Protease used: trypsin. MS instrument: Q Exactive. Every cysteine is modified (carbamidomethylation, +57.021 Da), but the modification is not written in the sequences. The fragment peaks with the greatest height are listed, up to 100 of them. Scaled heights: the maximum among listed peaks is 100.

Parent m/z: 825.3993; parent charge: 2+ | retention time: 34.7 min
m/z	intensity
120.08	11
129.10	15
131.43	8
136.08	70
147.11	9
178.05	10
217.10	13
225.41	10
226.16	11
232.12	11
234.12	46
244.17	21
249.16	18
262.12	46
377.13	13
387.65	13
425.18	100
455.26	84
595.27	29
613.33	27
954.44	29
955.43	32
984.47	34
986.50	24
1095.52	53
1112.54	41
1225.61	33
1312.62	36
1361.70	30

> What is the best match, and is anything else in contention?
#1 NFYIQQNESAPNPK (0.99)

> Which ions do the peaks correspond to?
b3 425.18 | y4 455.26 | imm(Y) 136.08 | y10-NH3 1095.52 | b2 262.12 | a2 234.12 | y10 1112.54 | y9 984.47 | y11 1225.61 | y6 613.33 | y2 244.17 | y1-H2O 129.10 | y2-H2O 226.16 | imm(F) 120.08 | y1 147.11